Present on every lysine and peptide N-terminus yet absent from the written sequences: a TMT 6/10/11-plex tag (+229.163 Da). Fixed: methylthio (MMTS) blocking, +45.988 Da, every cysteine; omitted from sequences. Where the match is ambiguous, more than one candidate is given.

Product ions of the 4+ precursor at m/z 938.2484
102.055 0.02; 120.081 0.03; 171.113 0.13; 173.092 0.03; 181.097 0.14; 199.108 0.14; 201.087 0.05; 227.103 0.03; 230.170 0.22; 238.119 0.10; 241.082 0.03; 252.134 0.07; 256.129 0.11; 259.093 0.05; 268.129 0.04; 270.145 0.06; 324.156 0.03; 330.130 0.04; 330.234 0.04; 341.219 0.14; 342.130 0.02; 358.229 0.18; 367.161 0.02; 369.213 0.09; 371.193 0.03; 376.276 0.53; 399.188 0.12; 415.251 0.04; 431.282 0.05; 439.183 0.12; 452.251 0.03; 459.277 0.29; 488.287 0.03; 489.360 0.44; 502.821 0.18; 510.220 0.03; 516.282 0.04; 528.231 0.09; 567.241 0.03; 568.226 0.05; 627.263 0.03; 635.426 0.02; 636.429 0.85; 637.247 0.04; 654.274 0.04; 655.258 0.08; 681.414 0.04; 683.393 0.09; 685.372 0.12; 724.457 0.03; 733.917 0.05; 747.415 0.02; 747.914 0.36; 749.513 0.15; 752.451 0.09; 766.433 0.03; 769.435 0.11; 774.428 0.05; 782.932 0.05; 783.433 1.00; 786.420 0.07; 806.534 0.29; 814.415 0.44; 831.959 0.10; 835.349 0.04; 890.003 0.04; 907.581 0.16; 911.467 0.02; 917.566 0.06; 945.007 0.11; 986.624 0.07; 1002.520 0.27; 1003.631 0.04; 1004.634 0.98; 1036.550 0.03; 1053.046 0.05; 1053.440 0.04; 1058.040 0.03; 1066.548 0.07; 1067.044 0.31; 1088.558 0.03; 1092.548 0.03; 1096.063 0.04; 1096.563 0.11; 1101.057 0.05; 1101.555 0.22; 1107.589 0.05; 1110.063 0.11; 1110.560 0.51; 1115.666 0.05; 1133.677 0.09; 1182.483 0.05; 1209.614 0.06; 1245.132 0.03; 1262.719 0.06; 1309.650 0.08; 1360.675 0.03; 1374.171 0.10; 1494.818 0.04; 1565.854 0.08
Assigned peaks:
376.276: y1 +K
489.360: y2 +L
636.429: y3 +F
749.513: y4 +I
806.534: y5 +G
907.581: y6 +T
1004.634: y7 +P
502.821: y7^2
1133.677: y8 +E
1262.719: y9 +E
766.433: y12^2 +PTA
358.229: b1 +Q
459.277: b2 +T
685.372: b4 +PE
814.415: b5 +E
911.467: b6 +P
683.393: b8^2 +PK
1494.818: b9 +E
747.914: b9^2
1565.854: b10 +A
783.433: b10^2
831.959: b11^2 +P
945.007: b13^2 +PE
1002.520: b14^2 +D
1066.548: b15^2 +Q
1110.063: b16^2 +S
986.624: y7-H2O
1115.666: y8-H2O
774.428: b10-H2O^2
1058.040: b15-NH3^2
1101.057: b16-H2O^2
1101.555: b16-NH3^2
330.234: a1
431.282: a2
786.420: a5
171.113: int(GI)
173.092: int(TA)
181.097: int(TP-H2O)
199.108: int(TP)
201.087: int(EA)
227.103: int(PE)
238.119: int(PTG-H2O)
241.082: int(EE-H2O)
252.134: int(PTA-H2O)
256.129: int(PTG)
259.093: int(EE)
270.145: int(PTA)
324.156: int(EPP)
330.130: int(AEE)
342.130: int(PED)
369.213: int(PTGI)
399.188: int(PTAE)
439.183: int(PPED)
516.282: int(PTGIF)
528.231: int(PTAEE)
567.241: int(PPEDQ)
654.274: int(PPEDQS)
681.414: int(EPPK)
752.451: int(PPKEA)
102.055: immonium E
120.081: immonium F
230.170: cleaved tag
Rank 1: QTPEEPPKEAPPEDQSPTAEEPTGIFLK, 0.99
Mods: only the fixed ones
Theoretical neutral mass: 3748.9656 Da
Backbone bonds with an ion: 22 of 27
Source protein: Myosin-binding protein C, fast-type (Mybpc2, Q5XKE0)
Protein's organism: Mus musculus
Measured neutral mass: 3748.964 Da
Order not shown by the fragments: P3-E4, P7-K8, P12-E13, P17-A19

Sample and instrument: The sample originates from Mus musculus. Sample conditions: strain: C57BL/6J; material: quadriceps muscle; extract: TiO2 phosphopeptide enrichment (acetyl-lysine flow-through); sex: male; mixed groups: young, aged, aged + Corylin, pooled reference. For digestion, trypsin was used. These spectra were measured on Orbitrap Fusion Lumos.